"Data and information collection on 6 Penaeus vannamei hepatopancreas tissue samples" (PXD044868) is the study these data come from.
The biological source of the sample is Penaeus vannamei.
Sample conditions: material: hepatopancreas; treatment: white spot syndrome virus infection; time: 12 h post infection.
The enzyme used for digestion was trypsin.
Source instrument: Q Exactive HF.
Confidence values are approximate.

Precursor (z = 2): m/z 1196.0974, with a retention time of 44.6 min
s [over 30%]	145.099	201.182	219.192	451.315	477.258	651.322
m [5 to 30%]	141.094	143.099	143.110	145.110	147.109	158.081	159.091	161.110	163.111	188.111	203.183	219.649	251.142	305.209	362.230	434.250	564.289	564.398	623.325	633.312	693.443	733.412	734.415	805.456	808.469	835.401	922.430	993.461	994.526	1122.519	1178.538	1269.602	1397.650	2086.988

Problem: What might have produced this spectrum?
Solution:
1. [+304.2054]-GDSSPSSAEFQWDELK[+304.2054], almost certain, 99%

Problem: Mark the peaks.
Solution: y1+ +K[+304.2054] (451.315), y2+ +L (564.398), y3+ +E (693.443), y4+ +D (808.469), y5+ +W (994.526), b1+ +[+304.2054]-G (362.230), b2+ +D (477.258), b3+ +S (564.289), b4+ +S (651.322), b6+ +PS (835.401), b7+ +S (922.430), b8+ +A (993.461), b9+ +E (1122.519), b10+ +F (1269.602), b11+ +Q (1397.650), b4-H2O+ (633.312), a4+ (623.325), immonium W (159.091), tag ion (305.209)

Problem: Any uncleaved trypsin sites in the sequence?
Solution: None were missed.

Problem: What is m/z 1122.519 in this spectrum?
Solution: The peak at m/z 1122.519 comes from b9+, that is, the first 9 residues (GDSSPSSAE), charge 1+.

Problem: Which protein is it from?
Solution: Beta-1,3-glucan-binding protein (C7M84_006714, A0A3R7PKG4), residues 1512 to 1527.

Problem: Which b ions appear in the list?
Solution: b1, b2, b3, b4, b6, b7, b8, b9, b10 and b11.